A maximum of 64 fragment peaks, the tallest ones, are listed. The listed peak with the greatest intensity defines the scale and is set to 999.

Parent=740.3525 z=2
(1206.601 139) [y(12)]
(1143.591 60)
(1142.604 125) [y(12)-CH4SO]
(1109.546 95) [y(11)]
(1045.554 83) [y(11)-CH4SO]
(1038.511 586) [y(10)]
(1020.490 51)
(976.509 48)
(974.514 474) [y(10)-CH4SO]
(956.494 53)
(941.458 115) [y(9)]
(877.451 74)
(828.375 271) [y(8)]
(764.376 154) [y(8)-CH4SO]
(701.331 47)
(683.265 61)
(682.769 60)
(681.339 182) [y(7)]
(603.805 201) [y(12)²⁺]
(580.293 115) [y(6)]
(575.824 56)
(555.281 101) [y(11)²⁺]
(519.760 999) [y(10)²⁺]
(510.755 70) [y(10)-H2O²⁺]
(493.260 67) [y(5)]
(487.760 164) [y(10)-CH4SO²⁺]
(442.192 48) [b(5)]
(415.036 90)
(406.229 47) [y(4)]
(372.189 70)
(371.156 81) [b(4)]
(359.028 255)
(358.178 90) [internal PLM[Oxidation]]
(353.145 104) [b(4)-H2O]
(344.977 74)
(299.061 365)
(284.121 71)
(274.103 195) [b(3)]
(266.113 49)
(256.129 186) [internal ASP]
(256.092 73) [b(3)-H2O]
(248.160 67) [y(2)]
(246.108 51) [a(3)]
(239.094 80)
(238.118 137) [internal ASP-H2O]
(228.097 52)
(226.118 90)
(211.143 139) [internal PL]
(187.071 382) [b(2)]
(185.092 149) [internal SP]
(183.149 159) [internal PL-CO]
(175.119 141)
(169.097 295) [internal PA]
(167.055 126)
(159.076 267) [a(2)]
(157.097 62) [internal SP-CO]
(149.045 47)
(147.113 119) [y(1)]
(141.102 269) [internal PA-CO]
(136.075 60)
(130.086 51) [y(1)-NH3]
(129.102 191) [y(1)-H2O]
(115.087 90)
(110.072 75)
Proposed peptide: DASPAPLM[Oxidation]TSSGTTK
Confidence: 99%
Mods: oxidation on M8
Monoisotopic mass: 1478.6923 Da
Backbone bonds with an ion: 12 of 14

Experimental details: The sample was prepared from Drosophila melanogaster. Proteolytic enzyme: trypsin. These are HCD spectra acquired on Q Exactive.